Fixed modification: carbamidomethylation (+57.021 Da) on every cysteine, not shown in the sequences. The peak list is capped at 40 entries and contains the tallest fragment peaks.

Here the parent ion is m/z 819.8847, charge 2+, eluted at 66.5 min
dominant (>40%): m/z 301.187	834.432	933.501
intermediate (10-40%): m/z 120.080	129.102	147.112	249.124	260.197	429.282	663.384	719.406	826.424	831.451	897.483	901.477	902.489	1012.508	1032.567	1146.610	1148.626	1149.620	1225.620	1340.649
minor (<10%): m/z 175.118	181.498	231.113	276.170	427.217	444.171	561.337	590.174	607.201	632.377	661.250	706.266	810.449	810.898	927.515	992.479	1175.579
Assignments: 933.501 is y9, 834.432 is y8, 719.406 is y7, 120.080 is imm F, 1032.567 is y10, 1146.610 is y11, 561.337 is y5, 590.174 is b5-NH3, 444.171 is int DN[+0.9840]NV, 175.118 is y1, 607.201 is b5, 706.266 is b6, 632.377 is y6
Assignment: FDDN[+0.9840]NVVDSASTVVR (prob. 85%)
Mods: deamidation on N4
Elemental formula: C68H107N19O28
Bonds covered: 8 of 14
Protein: Nuclear transport factor 2 domain-containing protein (KIW84_035797, A0A9D4Y338)
Location: 67-81
Protein's organism: Pisum sativum
Neutral mass: 1637.755 Da
Order taken from the database: F1-N4, S11-V14

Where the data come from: Material from Lathyrus oleraceus was analysed. Conditions of this sample: material: chloroplast membrane fraction; extract: sucrose gradient membrane fraction, in-gel tryptic digest. For digestion, trypsin was used. The spectra were recorded on Orbitrap Eclipse.